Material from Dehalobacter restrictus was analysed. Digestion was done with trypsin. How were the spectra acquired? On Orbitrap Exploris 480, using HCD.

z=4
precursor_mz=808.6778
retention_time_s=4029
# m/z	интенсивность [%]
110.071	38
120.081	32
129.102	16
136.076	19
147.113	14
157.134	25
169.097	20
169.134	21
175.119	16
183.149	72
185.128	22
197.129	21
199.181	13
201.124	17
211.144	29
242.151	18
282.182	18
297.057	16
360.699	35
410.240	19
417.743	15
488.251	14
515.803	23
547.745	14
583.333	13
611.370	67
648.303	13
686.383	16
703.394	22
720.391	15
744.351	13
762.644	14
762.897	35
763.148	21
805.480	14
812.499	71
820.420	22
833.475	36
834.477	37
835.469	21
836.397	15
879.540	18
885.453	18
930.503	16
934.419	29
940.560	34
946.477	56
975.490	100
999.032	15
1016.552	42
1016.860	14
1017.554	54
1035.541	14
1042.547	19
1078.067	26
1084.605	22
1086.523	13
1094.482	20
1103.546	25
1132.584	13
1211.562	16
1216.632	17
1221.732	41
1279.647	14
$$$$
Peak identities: 147.113 y1 +K, 879.540 y8, 930.503 y17^2, 999.032 y18^2 +H, 1042.547 y19^2 +S, 1078.067 y20^2 +A, 946.477 y26^3, 762.644 y28^4 +PL, 185.128 b2 +LA, 282.182 b3 +P, 129.102 y1-H2O, 157.134 a2, 110.071 imm H, 136.076 imm Y, 762.897 y28^4 M+1, 763.148 y28^4 M+2
Best candidate: LAPLSTSYMIASHSSEELGQHLALHQLGLK (90%)
Mods: none | Error: +2.0 ppm | Intensity explained: 23% | Backbone bonds with an ion: 9 of 29 | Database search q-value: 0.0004 | From protein: Nicotinate-nucleotide--dimethylbenzimidazole phosphoribosyltransferase (cobT, A0A857DIK5) | Residues: 298-327 | Precursor neutral mass: 3230.682 Da | Residues whose order the peaks leave open: L1-A2, S5-I10, S14-L22, A23-L29